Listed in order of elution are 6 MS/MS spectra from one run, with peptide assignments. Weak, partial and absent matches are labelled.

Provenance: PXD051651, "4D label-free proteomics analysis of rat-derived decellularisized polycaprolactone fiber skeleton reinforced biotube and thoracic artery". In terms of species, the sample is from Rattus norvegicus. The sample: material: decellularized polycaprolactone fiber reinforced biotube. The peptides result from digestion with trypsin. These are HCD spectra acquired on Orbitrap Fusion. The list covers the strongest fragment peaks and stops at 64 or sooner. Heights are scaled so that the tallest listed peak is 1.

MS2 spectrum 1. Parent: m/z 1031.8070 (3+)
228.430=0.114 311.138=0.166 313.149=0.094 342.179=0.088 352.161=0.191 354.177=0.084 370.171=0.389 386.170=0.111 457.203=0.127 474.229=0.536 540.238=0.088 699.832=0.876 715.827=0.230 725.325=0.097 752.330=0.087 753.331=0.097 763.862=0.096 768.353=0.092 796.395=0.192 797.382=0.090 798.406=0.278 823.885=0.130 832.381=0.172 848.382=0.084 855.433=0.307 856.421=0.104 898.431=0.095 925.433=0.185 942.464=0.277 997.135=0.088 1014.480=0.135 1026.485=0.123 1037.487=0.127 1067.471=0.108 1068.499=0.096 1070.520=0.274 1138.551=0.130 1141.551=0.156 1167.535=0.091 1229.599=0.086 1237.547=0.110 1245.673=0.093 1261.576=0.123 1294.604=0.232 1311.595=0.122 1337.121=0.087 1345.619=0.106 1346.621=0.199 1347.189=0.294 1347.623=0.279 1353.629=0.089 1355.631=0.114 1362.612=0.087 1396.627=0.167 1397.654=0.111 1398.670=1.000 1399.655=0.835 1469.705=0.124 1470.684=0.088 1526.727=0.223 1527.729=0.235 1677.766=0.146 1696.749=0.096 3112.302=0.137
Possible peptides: unassigned
Precursor neutral mass: 3092.399 Da

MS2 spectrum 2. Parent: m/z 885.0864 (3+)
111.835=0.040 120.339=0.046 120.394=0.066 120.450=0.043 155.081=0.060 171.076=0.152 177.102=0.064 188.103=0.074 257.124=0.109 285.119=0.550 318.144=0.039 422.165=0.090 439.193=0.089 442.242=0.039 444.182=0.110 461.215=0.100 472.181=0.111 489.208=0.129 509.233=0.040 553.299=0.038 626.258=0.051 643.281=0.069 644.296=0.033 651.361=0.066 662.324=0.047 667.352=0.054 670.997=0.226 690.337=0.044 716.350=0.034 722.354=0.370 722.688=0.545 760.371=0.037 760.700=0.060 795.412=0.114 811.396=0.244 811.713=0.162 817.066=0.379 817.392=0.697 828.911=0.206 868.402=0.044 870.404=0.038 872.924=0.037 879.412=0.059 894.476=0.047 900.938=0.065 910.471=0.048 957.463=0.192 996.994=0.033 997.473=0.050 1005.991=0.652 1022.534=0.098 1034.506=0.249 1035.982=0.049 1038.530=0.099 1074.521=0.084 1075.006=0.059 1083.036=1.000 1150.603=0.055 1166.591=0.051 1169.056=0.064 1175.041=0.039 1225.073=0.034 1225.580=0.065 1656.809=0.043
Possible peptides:
  GFP(ox)GNPGPP(ox)GSPGAAGHQGAVGSP(ox)GPAGPR (35%)
Precursor neutral mass: 2652.237 Da
Peak identities:
1083.04	y25 2+
1005.99	y23 2+
285.12	int. P(ox)GN
1034.51	y24 2+
811.40	y9
828.91	y19 2+
957.46	y22 2+
171.08	int. P(ox)G
489.21	b5
472.18	b5-NH3
257.12	int. QGA
461.22	a5
1038.53	y12
439.19	int. P(ox)GNPG
1074.52	y25-NH3 2+
643.28	b7
1225.58	y28 2+ iso1
900.94	y21 2+
177.10	a2
155.08	int. PG
879.41	prec-NH3 3+
667.35	y7
626.26	b7-NH3
1166.59	y13
997.47	y23-NH3 2+
910.47	y10
1656.81	y19
509.23	int. PGPP(ox)GS
318.14	b3
1225.07	y28 2+
716.35	y16 2+
996.99	y23-H2O 2+

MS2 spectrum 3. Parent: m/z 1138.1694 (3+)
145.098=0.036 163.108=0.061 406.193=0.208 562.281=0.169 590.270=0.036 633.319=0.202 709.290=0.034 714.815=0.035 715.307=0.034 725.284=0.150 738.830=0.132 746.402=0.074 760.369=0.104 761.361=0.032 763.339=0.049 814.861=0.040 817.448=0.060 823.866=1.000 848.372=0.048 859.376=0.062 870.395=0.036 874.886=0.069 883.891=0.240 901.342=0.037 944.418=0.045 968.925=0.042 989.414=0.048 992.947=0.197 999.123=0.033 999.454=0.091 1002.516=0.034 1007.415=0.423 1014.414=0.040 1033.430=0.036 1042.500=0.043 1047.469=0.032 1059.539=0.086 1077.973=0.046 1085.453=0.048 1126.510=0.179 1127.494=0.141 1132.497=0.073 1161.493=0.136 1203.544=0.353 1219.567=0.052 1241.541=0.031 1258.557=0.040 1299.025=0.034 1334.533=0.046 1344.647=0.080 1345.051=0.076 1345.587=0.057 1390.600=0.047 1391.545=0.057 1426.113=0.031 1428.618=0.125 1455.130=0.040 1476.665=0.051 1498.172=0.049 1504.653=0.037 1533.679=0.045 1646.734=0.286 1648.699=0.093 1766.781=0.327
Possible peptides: no confident match
Precursor neutral mass: 3411.486 Da

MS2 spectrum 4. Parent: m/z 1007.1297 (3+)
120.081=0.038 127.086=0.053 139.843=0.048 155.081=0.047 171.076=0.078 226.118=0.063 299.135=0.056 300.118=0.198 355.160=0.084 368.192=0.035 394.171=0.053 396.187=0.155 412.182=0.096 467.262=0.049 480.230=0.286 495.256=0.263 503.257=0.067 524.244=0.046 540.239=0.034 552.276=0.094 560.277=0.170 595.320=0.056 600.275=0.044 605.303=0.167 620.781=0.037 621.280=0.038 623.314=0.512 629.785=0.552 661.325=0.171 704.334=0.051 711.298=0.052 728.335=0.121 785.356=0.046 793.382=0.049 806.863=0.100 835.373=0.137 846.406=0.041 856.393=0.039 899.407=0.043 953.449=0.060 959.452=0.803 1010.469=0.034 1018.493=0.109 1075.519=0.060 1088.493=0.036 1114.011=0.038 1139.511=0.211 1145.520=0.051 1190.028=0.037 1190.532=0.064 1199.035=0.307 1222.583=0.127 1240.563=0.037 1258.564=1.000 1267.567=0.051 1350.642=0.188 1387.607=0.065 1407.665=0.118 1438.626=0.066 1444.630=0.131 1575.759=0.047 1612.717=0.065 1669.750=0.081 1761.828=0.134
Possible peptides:
  GPP(ox)GAVGAP(ox)GPQGFQGPAGEP(ox)GEP(ox)GQTGP(ox)AGSR (70%)
Precursor neutral mass: 3018.367 Da
Peak identities:
1258.56	y13
959.45	y10
629.79	y13 2+
623.31	b8
1199.04	y25 2+
480.23	y10 2+
495.26	b6
300.12	int. GEP(ox)
1350.64	b15
661.33	y7
560.28	y6
605.30	b8-H2O
396.19	b5
835.37	y18 2+
1761.83	b20
1444.63	y15
1222.58	b14
1407.67	b16
1018.49	b12
806.86	y17 2+
552.28	b7
355.16	int. PAGE
1669.75	y18
171.08	int. P(ox)G
503.26	y5
1387.61	y14
1612.72	y17
1190.53	y25-NH3 2+
226.12	int. PQ
1075.52	b13
299.14	int. P(ox)GQ
595.32	a8
127.09	a2
1145.52	y12
467.26	a6
793.38	b10
155.08	b2
1575.76	b18
600.28	int. P(ox)GPQGF
899.41	y19 2+
846.41	y9
1114.01	y23 2+
120.08	immonium F
621.28	y13-H2O 2+ iso1
1190.03	y25-H2O 2+
1240.56	y13-H2O
620.78	y13-H2O 2+
1088.49	y11
368.19	a5

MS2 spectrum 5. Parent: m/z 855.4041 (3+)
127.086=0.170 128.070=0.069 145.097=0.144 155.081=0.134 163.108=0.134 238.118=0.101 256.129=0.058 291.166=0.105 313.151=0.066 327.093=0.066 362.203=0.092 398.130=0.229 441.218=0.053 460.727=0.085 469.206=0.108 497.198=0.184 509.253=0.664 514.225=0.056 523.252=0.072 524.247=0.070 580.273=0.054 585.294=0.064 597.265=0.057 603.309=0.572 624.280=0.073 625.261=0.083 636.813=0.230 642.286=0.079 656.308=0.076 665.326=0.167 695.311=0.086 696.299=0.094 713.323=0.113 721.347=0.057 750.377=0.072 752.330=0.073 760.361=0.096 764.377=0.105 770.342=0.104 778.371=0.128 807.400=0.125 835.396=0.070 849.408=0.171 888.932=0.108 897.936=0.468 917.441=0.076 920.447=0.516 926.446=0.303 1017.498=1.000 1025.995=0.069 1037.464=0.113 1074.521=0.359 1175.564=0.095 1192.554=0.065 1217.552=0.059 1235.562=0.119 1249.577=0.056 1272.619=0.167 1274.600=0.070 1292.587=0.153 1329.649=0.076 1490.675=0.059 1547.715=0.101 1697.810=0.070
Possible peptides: unidentified
Precursor neutral mass: 2563.190 Da

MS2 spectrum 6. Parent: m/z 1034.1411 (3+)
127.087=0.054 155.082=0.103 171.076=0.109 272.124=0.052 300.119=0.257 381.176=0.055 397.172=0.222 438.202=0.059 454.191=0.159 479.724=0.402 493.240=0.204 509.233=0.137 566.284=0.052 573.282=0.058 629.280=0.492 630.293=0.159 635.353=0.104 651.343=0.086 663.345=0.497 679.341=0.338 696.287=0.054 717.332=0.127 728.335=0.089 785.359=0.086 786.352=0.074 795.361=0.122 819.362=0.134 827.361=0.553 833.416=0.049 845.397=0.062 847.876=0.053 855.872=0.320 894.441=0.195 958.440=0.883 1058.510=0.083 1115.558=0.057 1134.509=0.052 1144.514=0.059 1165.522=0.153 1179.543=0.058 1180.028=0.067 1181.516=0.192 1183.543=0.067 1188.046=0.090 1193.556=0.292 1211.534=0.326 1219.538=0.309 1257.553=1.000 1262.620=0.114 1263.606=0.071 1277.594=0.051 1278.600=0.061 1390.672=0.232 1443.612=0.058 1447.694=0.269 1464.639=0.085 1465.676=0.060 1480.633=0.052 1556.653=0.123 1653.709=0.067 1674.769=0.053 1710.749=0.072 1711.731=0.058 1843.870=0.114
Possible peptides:
  GLP(ox)GPPGAP(ox)GPQGFQGPP(ox)GEP(ox)GEP(ox)GASGPM(ox)GPR (20%)
  GLPGPP(ox)GAP(ox)GPQGFQGPP(ox)GEP(ox)GEP(ox)GASGPM(ox)GPR (20%)
  GLP(ox)GPP(ox)GAPGPQGFQGPP(ox)GEP(ox)GEP(ox)GASGPM(ox)GPR (10%)
  GLP(ox)GPPGAP(ox)GPQGFQGPP(ox)GEP(ox)GEP(ox)GASGP(ox)MGPR (10%)
Same sequence; the site is what is uncertain.
Precursor neutral mass: 3099.401 Da
Peak identities under the best match:
1257.55	y13
958.44	y10
827.36	y17 2+
663.35	b8
629.28	y13 2+
479.72	y10 2+
855.87	y18 2+
1219.54	y25 2+
1193.56	y13-CH4SO
1447.69	b16
300.12	int. P(ox)GE
1390.67	b15
397.17	int. PP(ox)GE
493.24	int. P(ox)GPPGA
894.44	y10-CH4SO
630.29	y6
717.33	y7
1556.65	y16
795.36	y17-CH4SO 2+
1262.62	b14
1843.87	b20
171.08	int. P(ox)G
635.35	a8
155.08	int. GP
1058.51	b12
1710.75	y18
1653.71	y17
845.40	y9
1465.68	y31 2+
1144.51	y12
573.28	y5
1443.61	y15
1115.56	b13
127.09	int. GP-CO
1134.51	y23 2+
833.42	b10